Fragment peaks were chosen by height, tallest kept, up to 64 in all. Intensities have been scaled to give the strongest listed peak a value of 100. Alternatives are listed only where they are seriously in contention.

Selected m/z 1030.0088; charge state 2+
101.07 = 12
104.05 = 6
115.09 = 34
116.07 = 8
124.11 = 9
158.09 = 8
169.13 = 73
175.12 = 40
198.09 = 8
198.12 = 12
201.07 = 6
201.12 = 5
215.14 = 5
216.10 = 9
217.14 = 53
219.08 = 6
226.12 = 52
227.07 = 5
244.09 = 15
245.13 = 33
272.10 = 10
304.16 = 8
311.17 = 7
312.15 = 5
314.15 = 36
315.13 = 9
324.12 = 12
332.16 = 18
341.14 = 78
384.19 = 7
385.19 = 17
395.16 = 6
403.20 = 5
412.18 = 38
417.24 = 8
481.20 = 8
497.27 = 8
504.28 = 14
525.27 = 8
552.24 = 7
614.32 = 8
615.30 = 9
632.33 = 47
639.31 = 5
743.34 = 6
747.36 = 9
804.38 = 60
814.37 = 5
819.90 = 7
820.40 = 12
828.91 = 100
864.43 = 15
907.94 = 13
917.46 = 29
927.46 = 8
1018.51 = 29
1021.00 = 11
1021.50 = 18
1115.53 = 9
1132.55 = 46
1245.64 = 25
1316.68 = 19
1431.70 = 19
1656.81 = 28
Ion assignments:
- y1, 175.12
- y2, 304.16
- y3, 417.24
- y4, 504.28
- y5, 632.33
- y6, 747.36
- y7, 804.38
- y8, 917.46
- y9, 1018.51
- y10, 1132.55
- y11, 1245.64
- y12, 1316.68
- y13, 1431.70
- y15, 1656.81
- y15 2+, 828.91
- y16 2+, 864.43
- y17 2+, 907.94
- b2, 245.13
- b3, 332.16
- b4, 403.20
- b7, 743.34
- b8, 814.37
- b9, 927.46
- y1-NH3, 158.09
- y5-H2O, 614.32
- y5-NH3, 615.30
- y10-NH3, 1115.53
- y15-H2O 2+, 819.90
- y15-NH3 2+, 820.40
- b3-H2O, 314.15
- b4-H2O, 385.19
- a2, 217.14
- parent-H2O 2+, 1021.00
- parent-NH3 2+, 1021.50
- internal-NT-H2O, 198.09
- internal-PQ-CO, 198.12
- internal-MS-H2O, 201.07
- internal-SL, 201.12
- internal-TL, 215.14
- internal-NT, 216.10
- internal-MS, 219.08
- internal-PQ, 226.12
- internal-QD, 244.09
- internal-QDA, 315.13
- internal-PQD, 341.14
- internal-SAPQ, 384.19
- internal-APQD, 412.18
- internal-PQDAL, 525.27
- internal-PQDALN, 639.31
- imm. Q, 101.07
- imm. M, 104.05
Candidate: LMSAPQDALNTLGDQSLER
How sure: 0.99
Modifications: none
Molecular formula: C85H143N25O32S
Monoisotopic mass: 2058.0052 Da
Intensity explained: 85%
Bond coverage: 16 of 18
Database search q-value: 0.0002

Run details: Derived from Brugia malayi. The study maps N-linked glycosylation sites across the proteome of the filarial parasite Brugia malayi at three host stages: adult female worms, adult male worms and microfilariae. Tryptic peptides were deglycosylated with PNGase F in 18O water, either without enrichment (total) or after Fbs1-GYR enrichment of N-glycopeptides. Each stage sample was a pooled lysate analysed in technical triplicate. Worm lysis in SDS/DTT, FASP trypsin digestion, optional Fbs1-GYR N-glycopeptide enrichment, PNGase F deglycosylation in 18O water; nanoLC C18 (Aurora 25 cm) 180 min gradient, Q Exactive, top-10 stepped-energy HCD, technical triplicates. Sample details: material: microfilariae; time: microfilariae; treatment: PNGase F deglycosylation in 18O water; extract: total tryptic peptides (no enrichment). Digest: trypsin. Note that the data were acquired on Q Exactive with HCD fragmentation.